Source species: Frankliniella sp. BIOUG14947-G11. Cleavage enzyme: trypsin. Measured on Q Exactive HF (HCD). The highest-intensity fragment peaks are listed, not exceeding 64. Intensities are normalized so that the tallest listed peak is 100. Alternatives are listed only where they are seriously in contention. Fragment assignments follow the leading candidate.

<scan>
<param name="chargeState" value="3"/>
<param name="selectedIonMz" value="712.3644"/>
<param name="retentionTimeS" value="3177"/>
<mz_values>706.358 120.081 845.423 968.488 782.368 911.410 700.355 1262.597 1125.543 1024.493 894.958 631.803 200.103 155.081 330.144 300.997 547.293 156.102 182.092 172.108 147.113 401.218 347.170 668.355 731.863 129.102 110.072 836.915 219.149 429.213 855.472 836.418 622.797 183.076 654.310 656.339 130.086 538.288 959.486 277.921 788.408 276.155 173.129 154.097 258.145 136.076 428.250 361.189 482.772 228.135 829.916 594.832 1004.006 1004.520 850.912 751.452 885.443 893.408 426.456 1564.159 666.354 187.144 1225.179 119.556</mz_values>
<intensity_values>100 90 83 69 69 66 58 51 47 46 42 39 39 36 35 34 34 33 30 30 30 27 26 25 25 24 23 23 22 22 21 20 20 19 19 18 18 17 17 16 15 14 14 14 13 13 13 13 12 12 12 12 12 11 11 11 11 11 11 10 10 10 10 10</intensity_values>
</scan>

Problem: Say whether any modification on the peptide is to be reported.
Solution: Yes. Modification(s): lactylation on K7.

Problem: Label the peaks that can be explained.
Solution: {"147.113": "y1", "276.155": "y2", "654.310": "y6", "782.368": "y8", "911.410": "y9", "1024.493": "y10", "1125.543": "y11", "1262.597": "y12", "631.803": "y12++", "731.863": "y13++", "788.408": "y14++", "845.423": "y15++", "894.958": "y16++", "968.488": "y17++", "1004.006": "y18++", "200.103": "b2", "347.170": "b3", "129.102": "y1-H2O", "130.086": "y1-NH3", "258.145": "y2-H2O", "893.408": "y9-H2O", "622.797": "y12-H2O++", "836.418": "y15-H2O++", "836.915": "y15-NH3++", "959.486": "y17-H2O++", "182.092": "b2-H2O", "183.076": "b2-NH3", "330.144": "b3-NH3", "429.213": "b4-NH3", "656.339": "b6-NH3", "855.472": "b7-H2O", "547.293": "b9-H2O++", "668.355": "b11-H2O++", "172.108": "a2", "706.358": "parent-H2O+++", "228.135": "NL internal", "361.189": "FVN internal", "428.250": "NLK[Lactyl] internal", "110.072": "imm H", "120.081": "imm F"}

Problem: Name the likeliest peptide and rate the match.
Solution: QAFVNLK[Lactyl]HTLEAGGSSFEK
Estimated confidence: strong, 90%

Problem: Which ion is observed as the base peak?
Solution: The annotation at m/z 706.358 is parent-H2O+++, which stands for the whole peptide after loss of water.